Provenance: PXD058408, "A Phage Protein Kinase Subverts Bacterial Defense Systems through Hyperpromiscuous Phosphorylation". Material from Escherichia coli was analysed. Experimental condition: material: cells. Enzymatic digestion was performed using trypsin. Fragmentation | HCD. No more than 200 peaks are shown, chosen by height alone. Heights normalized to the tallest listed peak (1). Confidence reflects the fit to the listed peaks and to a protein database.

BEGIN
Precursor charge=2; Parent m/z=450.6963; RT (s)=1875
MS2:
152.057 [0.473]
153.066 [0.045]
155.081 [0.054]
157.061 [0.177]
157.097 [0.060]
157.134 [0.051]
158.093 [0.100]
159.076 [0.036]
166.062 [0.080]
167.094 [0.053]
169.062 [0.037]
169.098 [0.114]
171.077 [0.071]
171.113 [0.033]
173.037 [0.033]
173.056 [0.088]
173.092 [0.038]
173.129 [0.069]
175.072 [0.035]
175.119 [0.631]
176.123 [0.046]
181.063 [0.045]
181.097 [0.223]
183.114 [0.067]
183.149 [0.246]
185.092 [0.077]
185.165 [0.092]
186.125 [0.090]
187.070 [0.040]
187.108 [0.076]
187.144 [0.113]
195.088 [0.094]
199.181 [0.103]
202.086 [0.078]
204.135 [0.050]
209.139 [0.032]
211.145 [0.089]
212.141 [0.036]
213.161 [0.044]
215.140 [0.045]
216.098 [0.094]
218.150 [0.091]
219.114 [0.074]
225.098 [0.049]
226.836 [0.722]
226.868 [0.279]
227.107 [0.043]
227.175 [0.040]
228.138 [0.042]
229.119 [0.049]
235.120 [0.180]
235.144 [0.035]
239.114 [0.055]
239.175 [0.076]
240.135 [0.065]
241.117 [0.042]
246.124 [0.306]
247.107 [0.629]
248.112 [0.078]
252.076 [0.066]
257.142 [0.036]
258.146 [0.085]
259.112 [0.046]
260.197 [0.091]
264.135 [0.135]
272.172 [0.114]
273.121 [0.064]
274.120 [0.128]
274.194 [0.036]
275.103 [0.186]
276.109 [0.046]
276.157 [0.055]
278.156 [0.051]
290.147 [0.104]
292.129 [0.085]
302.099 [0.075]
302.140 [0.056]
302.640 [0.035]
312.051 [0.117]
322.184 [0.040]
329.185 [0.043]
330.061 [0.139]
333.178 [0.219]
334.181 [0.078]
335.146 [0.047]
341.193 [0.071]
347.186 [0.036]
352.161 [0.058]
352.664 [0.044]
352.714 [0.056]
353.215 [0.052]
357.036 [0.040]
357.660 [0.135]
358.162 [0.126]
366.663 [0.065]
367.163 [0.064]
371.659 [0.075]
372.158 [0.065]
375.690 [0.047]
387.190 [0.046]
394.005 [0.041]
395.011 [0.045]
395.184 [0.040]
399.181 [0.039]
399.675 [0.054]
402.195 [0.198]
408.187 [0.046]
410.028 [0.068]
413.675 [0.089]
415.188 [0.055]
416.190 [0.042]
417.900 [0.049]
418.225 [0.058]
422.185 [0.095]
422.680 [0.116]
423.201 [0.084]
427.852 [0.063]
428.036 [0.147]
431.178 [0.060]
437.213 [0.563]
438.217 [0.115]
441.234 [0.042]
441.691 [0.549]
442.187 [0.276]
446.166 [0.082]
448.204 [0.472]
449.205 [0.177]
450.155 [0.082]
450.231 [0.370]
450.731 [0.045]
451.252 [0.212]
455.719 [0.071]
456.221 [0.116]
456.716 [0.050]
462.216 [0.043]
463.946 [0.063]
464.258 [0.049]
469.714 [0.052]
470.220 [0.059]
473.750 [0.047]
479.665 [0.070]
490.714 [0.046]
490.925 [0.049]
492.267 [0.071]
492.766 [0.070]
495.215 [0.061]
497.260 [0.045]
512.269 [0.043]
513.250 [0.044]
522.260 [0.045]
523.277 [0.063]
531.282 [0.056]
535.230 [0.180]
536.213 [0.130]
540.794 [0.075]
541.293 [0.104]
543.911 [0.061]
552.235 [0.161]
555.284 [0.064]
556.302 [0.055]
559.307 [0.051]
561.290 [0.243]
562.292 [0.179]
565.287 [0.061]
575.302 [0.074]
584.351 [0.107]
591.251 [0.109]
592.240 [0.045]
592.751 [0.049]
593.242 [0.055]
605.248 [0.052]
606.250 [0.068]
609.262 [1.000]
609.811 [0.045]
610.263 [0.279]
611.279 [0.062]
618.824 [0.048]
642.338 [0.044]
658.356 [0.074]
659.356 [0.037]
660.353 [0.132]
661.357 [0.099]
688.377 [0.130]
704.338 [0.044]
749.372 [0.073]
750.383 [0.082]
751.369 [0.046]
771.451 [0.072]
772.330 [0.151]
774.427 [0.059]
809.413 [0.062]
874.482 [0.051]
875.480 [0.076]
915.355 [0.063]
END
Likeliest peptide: QYGDFDR
P(correct): 99%
Alternative assignments: none found
Monoisotopic mass: 899.3773 Da
Error: +0.8 ppm
Backbone bonds with an ion: 6 of 6
Protein: Ribonuclease I (rna, P21338)
Residues: 30-36
Residues the ladder does not order: none
What each peak is: y5+ = 609.262 | y1+ = 175.119 | y3+ = 437.213 | precursor-H2O++ = 441.691 | y5+ iso1 = 610.263 | precursor-NH3++ = 442.187 | b2-NH3+ = 275.103 | y4+ = 552.235 | y6+ = 772.330 | a2+ = 264.135 | b2-H2O+ = 274.120 | y3+ iso1 = 438.217 | y5-H2O+ = 591.251 | y2+ = 290.147 | y1-NH3+ = 158.093 | b2+ = 292.129 | b4-H2O+ = 446.166 | y2-NH3+ = 273.121 | b5-H2O+ = 593.242 | y1+ iso1 = 176.123 | b2-NH3+ iso1 = 276.109 | y5-NH3+ = 592.240